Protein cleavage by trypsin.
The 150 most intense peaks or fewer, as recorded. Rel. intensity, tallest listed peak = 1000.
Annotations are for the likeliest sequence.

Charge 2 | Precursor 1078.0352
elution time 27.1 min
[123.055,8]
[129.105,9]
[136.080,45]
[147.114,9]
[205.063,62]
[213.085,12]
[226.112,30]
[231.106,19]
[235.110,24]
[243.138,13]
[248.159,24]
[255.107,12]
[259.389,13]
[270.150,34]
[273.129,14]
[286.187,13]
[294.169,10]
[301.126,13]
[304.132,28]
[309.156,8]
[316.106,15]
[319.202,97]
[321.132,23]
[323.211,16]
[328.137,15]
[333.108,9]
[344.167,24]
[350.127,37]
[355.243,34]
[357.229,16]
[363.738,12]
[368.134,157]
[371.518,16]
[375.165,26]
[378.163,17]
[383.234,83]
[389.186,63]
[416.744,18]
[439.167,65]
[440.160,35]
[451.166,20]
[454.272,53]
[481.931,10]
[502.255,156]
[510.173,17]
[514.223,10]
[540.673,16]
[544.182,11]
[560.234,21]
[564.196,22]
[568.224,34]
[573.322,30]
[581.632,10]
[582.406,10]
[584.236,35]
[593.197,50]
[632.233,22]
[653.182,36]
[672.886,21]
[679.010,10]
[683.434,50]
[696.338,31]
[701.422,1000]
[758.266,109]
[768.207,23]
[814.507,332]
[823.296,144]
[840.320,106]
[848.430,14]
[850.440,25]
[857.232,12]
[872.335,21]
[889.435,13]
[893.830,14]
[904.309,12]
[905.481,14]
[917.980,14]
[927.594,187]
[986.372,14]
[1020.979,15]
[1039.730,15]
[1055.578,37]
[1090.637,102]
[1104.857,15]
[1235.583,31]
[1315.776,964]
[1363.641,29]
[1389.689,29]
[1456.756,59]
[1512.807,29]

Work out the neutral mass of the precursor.
2154.056 Da, i.e. (m/z − 1.00728) × 2.

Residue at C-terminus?
K, that is, lysine.

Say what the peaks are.
147.114 y1, 248.159 y2, 319.202 y3, 701.422 y7, 814.507 y8, 927.594 y9, 1090.637 y10, 1315.776 y12, 205.063 b2, 368.134 b3, 439.167 b4, 840.320 b8, 129.105 y1-H2O, 683.434 y7-H2O, 850.440 y16-NH3^2, 304.132 b3-CH4SO, 350.127 b3-H2O, 375.165 b4-CH4SO, 593.197 b6-NH3, 823.296 b8-NH3, 235.110 int YA, 270.150 int PTA, 383.234 int IPTA, 389.186 int PQY, 454.272 int PTAIA

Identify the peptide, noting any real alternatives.
M(+15.99)GYAGNTEPQYIIPTAIATK
How sure: 99%